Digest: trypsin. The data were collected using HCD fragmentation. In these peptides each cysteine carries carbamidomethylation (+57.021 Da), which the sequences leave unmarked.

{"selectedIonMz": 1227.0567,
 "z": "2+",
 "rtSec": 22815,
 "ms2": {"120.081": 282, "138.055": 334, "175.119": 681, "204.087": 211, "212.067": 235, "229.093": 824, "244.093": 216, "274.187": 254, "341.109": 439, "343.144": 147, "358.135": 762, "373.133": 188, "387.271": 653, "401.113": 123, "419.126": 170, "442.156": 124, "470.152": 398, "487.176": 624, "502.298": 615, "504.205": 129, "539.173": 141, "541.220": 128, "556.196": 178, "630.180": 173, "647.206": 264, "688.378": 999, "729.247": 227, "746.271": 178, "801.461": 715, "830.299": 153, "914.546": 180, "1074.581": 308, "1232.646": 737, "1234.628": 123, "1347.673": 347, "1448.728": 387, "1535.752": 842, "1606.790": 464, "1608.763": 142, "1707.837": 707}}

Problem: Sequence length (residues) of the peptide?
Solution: The peptide is 21 residues long.

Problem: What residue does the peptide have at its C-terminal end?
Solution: Residue: arginine (R).

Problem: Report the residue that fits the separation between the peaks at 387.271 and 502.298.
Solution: Difference 115.027, in line with aspartate (D) (residue mass 115.027).

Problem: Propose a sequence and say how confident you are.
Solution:
  NNEECVTASTDGTCIIWDLVR (firm, 99%)

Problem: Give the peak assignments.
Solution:
- 175.119: y1
- 274.187: y2
- 387.271: y3
- 502.298: y4
- 688.378: y5
- 801.461: y6
- 914.546: y7
- 1074.581: y8
- 1232.646: y10
- 1347.673: y11
- 1448.728: y12
- 1535.752: y13
- 1606.790: y14
- 1707.837: y15
- 229.093: b2
- 358.135: b3
- 487.176: b4
- 647.206: b5
- 746.271: b6
- 212.067: b2-NH3
- 341.109: b3-NH3
- 470.152: b4-NH3
- 630.180: b5-NH3
- 729.247: b6-NH3
- 830.299: b7-NH3
- 244.093: internal NE
- 373.133: internal NEE
- 401.113: internal EEC-H2O
- 419.126: internal EEC

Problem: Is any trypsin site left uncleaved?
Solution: No site was missed.

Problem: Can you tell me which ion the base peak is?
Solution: At m/z 688.378: y5, corresponding to the last 5 residues (WDLVR), charge 1+.

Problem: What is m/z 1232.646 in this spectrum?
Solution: What appears at m/z 1232.646 is y10, namely the last 10 residues (GTCIIWDLVR), charge 1+.